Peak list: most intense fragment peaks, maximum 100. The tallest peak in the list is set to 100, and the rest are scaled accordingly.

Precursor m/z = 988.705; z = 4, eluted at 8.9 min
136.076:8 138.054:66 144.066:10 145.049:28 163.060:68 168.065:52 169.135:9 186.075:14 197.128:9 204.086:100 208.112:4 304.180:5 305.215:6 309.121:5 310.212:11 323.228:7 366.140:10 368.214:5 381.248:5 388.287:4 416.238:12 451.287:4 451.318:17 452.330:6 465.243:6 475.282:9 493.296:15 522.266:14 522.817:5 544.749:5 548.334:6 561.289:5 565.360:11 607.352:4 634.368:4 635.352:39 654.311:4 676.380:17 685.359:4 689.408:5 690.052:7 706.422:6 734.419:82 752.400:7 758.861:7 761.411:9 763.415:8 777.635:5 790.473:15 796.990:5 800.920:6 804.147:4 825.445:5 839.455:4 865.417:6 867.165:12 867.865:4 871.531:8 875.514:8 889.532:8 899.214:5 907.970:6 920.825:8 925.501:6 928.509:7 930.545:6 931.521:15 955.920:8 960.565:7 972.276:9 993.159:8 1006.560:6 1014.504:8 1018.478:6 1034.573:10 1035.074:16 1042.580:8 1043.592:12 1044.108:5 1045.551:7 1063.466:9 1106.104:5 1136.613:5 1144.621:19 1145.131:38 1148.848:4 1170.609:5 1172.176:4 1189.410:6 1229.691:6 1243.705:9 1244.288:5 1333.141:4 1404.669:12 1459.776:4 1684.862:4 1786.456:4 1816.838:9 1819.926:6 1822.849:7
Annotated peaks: y1 +K[TMTpro] at 451.318; y2 +N at 565.360; y9²⁺ at 676.380; b1 +[TMTpro]-C[Carbamidomethyl] at 465.243; b2 +G at 522.266; b3 +L at 635.352; b4 +V at 734.419; b6 +PV at 930.545; b9 +LAE at 1243.705; y2-NH3 at 548.334; y4-NH3 at 825.445; a3 at 607.352; a4 at 706.422; HexNAc fragment at 138.054; HexNAc fragment at 144.066; HexNAc-2H2O at 168.065; HexNAc-H2O at 186.075; HexNAc at 204.086; HexHexNAc at 366.140; Y1³⁺ at 763.415; Y5³⁺ at 993.159; Y1²⁺ at 1144.621; internal-VP-CO at 169.135; internal-VP at 197.128; internal-LVP at 310.212; internal-PVLA at 381.248; imm Y at 136.076; tag ion at 305.215; Y1²⁺ iso1 at 1145.131
Assignment: [TMTpro]-C[Carbamidomethyl]GLVPVLAENYN[Glycan:HexNAc2Hex9]K[TMTpro] with an M+2 precursor
Match confidence: very likely
Modified residues: a TMTpro tag on the N-terminus, carbamidomethylation on C1, an N-glycan of composition HexNAc2Hex9 on N12 and a TMTpro tag on K13
Calculated mass: 3948.7927 Da
Share of listed intensity explained: 51%
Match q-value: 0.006
Organism: Homo sapiens
Precursor neutral mass: 3950.791 Da (M+2 peak)
Residues whose order the peaks leave open: P5-V6, L7-E9, N10-Y11

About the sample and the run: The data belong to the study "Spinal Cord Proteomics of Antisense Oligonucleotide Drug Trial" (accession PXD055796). The origin of the sample is Homo sapiens. Digestion was done with trypsin. The fragmentation method was HCD, and the measurements were made on Orbitrap Astral.